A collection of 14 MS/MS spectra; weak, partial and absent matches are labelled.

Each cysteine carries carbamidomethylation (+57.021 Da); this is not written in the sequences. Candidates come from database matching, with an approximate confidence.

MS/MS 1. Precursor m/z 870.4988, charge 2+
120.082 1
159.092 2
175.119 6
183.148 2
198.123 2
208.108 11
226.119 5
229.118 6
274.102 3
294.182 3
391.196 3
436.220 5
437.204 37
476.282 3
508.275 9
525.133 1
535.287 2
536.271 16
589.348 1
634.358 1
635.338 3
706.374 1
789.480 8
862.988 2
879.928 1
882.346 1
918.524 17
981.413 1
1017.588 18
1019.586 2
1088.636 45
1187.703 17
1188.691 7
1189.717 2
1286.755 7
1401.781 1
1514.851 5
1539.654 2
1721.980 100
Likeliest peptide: QPLDVVAVESILSTLR (secure, 99%)
Intensity explained: 60%
Protein: Paraflagellar rod component, putative (Tb11.01.5100, Q382I7)
Location: 109-124
Protein's organism: Trypanosoma brucei
Order taken from the database: Q1-P2, S10-L12, S13-L15
Matched peaks: y10 (1088.64), b4-17 (437.20), y9 (1017.59), y11 (1187.70), y8 (918.52), b5-17 (536.27), b2-18 (208.11), y7 (789.48), y12 (1286.76), y1 (175.12), int. LD (229.12), y14 (1514.85), b4-18 (436.22), b2 (226.12), b6-17 (635.34), y4 (476.28), b5-18 (535.29), a2 (198.12), b7-17 (706.37), b6-18 (634.36), y13 (1401.78)

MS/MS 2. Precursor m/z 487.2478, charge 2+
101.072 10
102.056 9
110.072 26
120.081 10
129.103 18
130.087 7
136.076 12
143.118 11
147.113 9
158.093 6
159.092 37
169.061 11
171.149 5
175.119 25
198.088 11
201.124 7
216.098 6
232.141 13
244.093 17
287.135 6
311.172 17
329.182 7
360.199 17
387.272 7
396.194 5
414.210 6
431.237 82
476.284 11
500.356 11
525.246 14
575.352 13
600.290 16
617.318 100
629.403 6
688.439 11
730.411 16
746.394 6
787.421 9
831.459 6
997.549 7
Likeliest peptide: EGGLWAQGR (secure, 99%)
Intensity explained: 61%
Protein: Uncharacterized protein (Tb06.4M18.340, Q584U7)
Location: 573-581
Protein's organism: Trypanosoma brucei
Order taken from the database: E1-G2
Matched peaks: y5 (617.32), y4 (431.24), immonium W (159.09), y1 (175.12), b3 (244.09), y3 (360.20), y5-17 (600.29), b5-18 (525.25), y2 (232.14), b2-18 (169.06), immonium Q (101.07), a1 (102.06), y7 (787.42), y4-17 (414.21), y1-17 (158.09), a3 (216.10)

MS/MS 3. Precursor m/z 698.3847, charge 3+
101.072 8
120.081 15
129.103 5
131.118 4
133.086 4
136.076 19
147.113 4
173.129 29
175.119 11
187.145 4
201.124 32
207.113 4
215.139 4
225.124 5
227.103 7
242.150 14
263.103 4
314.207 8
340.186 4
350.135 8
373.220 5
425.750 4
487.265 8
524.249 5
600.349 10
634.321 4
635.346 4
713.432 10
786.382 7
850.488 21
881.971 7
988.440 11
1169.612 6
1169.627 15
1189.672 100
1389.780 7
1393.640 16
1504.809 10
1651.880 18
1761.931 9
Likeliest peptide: SLLQFDSLPEIHLLNPTR (secure, 99%)
Intensity explained: 74%
Protein: Uncharacterized protein (Tb08.28F14.240, Q57W86)
Location: 342-359
Protein's organism: Trypanosoma brucei
Order taken from the database: S1-L2, S7-L8, P9-I11, P16-T17
Matched peaks: y10 (1189.67), b2 (201.12), a2 (173.13), y7 (850.49), y14 (1651.88), immonium F (120.08), int. LQ (242.15), y1 (175.12), y5 (600.35), y13 (1504.81), y6 (713.43), y15-18 (1761.93), b3 (314.21), y4 (487.27), int. FDS (350.14), immonium Q (101.07), int. PE (227.10), y12 (1389.78), y15-17(2+) (881.97), y3 (373.22), y7(2+) (425.75), int. LPE (340.19), int. FD (263.10)

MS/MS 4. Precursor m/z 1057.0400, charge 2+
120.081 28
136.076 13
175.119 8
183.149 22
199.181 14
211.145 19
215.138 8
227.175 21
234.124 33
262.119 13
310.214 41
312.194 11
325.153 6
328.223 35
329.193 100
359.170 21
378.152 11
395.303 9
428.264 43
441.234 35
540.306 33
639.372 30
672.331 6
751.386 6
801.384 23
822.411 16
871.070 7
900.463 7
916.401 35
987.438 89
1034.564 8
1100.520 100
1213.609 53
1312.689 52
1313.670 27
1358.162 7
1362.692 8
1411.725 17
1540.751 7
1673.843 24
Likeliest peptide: NFPLTEVVILADEEDVPGR (secure, 99%)
Intensity explained: 73%
Protein: Inactive metacaspase-4 (MCA4, Q8T8E5)
Location: 113-131
Protein's organism: Trypanosoma brucei
Order taken from the database: N1-F2, L4-E6, E14-D15, P17-G18
Matched peaks: y3 (329.19), y10 (1100.52), y9 (987.44), y11 (1213.61), y4 (428.26), y8 (916.40), int. PLTE (441.23), a2 (234.12), int. PLTEV (540.31), int. PLTEVV (639.37), immonium F (120.08), y7 (801.38), int. PL-28 (183.15), int. IL (227.18), b3 (359.17), int. PL (211.15), y13 (1411.73), int. IL-28 (199.18), b2 (262.12), int. PLT (312.19), int. LT (215.14), y1 (175.12), y6 (672.33)

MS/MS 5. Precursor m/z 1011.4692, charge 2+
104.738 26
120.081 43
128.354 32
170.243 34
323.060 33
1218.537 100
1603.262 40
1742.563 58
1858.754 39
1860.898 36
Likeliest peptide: DYAPMLLSMYTEDFGLR (uncertain, 60%)
Matched peaks: y10 (1218.54), immonium F (120.08)

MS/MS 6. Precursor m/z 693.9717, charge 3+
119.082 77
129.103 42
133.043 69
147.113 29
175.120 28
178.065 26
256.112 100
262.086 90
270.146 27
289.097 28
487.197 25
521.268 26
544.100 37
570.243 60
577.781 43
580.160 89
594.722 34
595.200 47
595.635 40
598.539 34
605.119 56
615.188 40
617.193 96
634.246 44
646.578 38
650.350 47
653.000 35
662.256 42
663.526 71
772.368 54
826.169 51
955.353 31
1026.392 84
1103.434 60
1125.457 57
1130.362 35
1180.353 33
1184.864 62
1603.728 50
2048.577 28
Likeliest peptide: STCQGGTGTTEDINHTSASR (uncertain, 60%)
Matched peaks: immonium C(cam) (133.04), y7 (772.37), y16 (1603.73), y1 (175.12), y5 (521.27)

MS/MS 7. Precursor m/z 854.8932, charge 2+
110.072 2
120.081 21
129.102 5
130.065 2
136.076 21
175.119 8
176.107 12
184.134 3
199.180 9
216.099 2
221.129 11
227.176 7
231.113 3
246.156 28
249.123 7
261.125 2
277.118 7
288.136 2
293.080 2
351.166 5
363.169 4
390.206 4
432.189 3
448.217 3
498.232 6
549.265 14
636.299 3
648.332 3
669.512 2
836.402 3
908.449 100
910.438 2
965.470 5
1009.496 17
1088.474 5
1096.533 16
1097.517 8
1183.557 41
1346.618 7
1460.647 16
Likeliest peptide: FTGGYSSTPYVTSDAR (secure, 99%)
Intensity explained: 77%
Protein: Uncharacterized protein (Tb09.211.0170, Q38EE4)
Location: 96-111
Protein's organism: Trypanosoma brucei
Order taken from the database: F1-T2, P9-Y10, S13-D14
Matched peaks: y8 (908.45), y11 (1183.56), y2 (246.16), immonium F (120.08), immonium Y (136.08), y9 (1009.50), y10 (1096.53), y14 (1460.65), y5 (549.27), a2 (221.13), y1 (175.12), b2 (249.12), y12 (1346.62), b4 (363.17), y6 (648.33), b2-18 (231.11), y4 (448.22), b3-18 (288.14), int. PY (261.13), int. TGG (216.10)

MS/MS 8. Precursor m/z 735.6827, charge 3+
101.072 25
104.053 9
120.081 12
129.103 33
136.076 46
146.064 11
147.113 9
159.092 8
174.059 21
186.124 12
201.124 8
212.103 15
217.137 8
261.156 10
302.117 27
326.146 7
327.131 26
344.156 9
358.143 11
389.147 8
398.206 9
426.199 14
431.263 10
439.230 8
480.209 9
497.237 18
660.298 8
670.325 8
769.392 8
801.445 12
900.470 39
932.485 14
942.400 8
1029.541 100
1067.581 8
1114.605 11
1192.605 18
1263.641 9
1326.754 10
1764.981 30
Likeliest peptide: (ac)-MQSQPDNVAYPMELQAVNK (secure, 99%)
Intensity explained: 71%
Order taken from the database: Q4-V8, E13-Q15, A16-V17
Matched peaks: y9 (1029.54), immonium Y (136.08), y1-18 (129.10), b2 (302.12), int. PDN (327.13), immonium Q (101.07), b1 (174.06), y10 (1192.61), int. PDNVA (497.24), int. PDNV (426.20), y8 (932.49), y7 (801.45), a1 (146.06), int. PME (358.14), y4 (431.26), y2 (261.16), int. QSQ (344.16), y1 (147.11), y11 (1263.64), immonium M (104.05), int. PDNVAY (660.30), b8 (942.40), b3 (389.15), int. PMELQA (670.33), int. QSQ-18 (326.15)

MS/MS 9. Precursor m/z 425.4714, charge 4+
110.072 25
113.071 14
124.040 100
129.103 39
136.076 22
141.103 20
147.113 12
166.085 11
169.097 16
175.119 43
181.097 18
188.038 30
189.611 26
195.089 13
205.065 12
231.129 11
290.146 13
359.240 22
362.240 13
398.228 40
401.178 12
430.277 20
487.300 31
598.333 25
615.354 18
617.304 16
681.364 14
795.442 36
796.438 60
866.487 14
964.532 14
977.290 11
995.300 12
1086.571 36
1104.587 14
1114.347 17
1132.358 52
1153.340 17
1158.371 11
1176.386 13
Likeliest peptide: AQGHTKEDIDELSKK (uncertain, 60%)
Matched peaks: y1-18 (129.10), immonium H (110.07), y3 (362.24), y1 (147.11)

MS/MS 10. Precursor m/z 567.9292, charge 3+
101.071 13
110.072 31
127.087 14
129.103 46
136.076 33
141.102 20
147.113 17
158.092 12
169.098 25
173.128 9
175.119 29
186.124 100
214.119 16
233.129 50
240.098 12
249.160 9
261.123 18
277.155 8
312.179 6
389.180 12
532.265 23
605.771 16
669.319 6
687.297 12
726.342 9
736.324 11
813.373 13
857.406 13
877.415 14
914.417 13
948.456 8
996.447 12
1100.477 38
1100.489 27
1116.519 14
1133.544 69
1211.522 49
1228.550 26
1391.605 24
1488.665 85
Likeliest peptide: NVPYQGETSGHGYHR (secure, 99%)
Intensity explained: 66%
Protein: Probable eukaryotic initiation factor 4A (Tb10.61.2130, Q388E8)
Location: 106-120
Protein's organism: Trypanosoma brucei
Order taken from the database: N1-V2, G6-E7, G12-Y13
Matched peaks: a2 (186.12), y13 (1488.67), int. PY-28 (233.13), y11-17 (1211.52), immonium Y (136.08), immonium H (110.07), y1 (175.12), y10 (1100.49), y11 (1228.55), y12 (1391.61), y4 (532.27), int. PY (261.12), b12-17(2+) (605.77), b2 (214.12), y8 (914.42), immonium Q (101.07), y7 (813.37), b13-17(2+) (687.30), int. PYQ (389.18), y1-17 (158.09), y13-17(2+) (736.32), y6 (726.34), y5 (669.32), y2 (312.18)

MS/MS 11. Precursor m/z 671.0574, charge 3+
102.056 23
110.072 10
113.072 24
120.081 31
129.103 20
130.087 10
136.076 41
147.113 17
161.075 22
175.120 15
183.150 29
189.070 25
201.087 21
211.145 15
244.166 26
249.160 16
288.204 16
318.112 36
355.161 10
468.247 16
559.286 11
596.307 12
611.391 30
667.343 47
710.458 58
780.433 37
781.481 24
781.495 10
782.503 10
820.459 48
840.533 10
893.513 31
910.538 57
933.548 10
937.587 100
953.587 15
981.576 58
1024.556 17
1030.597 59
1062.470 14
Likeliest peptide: RLVELVAEAPIGYAATLPK (secure, 99%)
Intensity explained: 54%
Protein: Intraflagellar transport protein 43 (30M24.315, Q586Q5)
Location: 75-93
Protein's organism: Trypanosoma brucei
Order taken from the database: R1-L5, G12-L17
Matched peaks: y10 (1030.60), b6 (710.46), b9 (981.58), b8 (910.54), y8 (820.46), immonium Y (136.08), b8-17 (893.51), b5 (611.39), int. PI-28 (183.15), y2 (244.17), immonium E (102.06), int. AE (201.09), y1-18 (129.10), y1 (147.11), a9 (953.59), int. PI (211.15), y1-17 (130.09), b7 isotope (782.50), b7 (781.50), y9 (933.55)

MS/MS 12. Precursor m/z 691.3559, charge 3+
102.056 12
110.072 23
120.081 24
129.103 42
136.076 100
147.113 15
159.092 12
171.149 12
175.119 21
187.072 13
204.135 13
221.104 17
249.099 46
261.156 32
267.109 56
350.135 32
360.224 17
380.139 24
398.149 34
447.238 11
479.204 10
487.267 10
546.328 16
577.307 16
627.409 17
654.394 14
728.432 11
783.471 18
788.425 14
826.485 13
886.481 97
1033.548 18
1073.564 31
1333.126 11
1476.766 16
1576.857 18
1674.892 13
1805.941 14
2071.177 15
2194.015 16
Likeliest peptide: EHMVVVDKDNLM(ox)VSVVGGK (secure, 99%)
Intensity explained: 42%
Protein: Glycerol-3-phosphate dehydrogenase (Tb11.02.5280, Q384S7)
Location: 419-437
Protein's organism: Trypanosoma brucei
Order taken from the database: E1-H2, V6-V13, S14-V15
Matched peaks: b2 (267.11), b2-18 (249.10), y1-18 (129.10), b3 (398.15), y3 (261.16), b3-18 (380.14), immonium H (110.07), y4 (360.22), y14 (1476.77), y6 (546.33), y1 (147.11), y17 (1805.94), y15(2+) (788.43), y2 (204.14), a1 (102.06), y8-64 (728.43), b4-18 (479.20)

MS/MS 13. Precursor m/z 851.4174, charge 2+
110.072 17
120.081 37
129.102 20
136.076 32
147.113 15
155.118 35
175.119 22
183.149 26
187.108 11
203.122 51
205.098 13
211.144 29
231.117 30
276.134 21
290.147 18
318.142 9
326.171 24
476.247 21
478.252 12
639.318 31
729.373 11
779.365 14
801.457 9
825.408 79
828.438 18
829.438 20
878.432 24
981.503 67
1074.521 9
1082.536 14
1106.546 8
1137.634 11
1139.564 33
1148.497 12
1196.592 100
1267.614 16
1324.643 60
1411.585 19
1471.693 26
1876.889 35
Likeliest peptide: VMFGAGGTGVSVYSVRD (secure, 99%)
Intensity explained: 62%
Protein: Uncharacterized protein (Tb07.13M20.330, Q57YB4)
Location: 619-635
Protein's organism: Trypanosoma brucei
Order taken from the database: V1-M2, G9-V10, S11-V12, S14-V15, R16-D17
Matched peaks: y12 (1196.59), y7 (825.41), y9 (981.50), y14 (1324.64), a2 (203.12), immonium F (120.08), y11 (1139.56), immonium Y (136.08), y5 (639.32), b2 (231.12), y15 (1471.69), y4 (476.25), int. FGA (276.13), y2 (290.15), y13 (1267.61), y10 (1082.54), int. FG (205.10), int. VS (187.11)

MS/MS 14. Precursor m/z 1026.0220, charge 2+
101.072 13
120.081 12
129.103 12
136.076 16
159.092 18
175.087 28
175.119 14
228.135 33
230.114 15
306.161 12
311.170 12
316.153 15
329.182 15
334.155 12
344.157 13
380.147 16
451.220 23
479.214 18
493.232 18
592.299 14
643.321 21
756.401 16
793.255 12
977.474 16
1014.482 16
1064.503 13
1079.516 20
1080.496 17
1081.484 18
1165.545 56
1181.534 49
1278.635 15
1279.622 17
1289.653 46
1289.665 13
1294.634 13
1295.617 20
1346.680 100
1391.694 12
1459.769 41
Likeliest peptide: VTDYILGPICGEGTLSTVR (probable, 90%)
Intensity explained: 40%
Protein: Protein kinase, putative (Tb10.70.4100, Q38BR3)
Location: 276-294
Protein's organism: Trypanosoma brucei
Order taken from the database: V1-D3, P8-I9, C10-V18
Matched peaks: y13 (1346.68), y12 (1289.65), y14 (1459.77), a4 (451.22), y10 (1079.52), int. TDYI (493.23), b4 (479.21), int. TDY (380.15), immonium Y (136.08), b3 (316.15), y1 (175.12), b5 (592.30)

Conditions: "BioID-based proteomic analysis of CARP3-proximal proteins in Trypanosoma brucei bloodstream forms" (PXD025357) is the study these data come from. The sample derives from Trypanosoma brucei. The proteins were cleaved with trypsin. Which instrument? Q Exactive. The software merged each recognised isotope cluster into one peak at charge 1.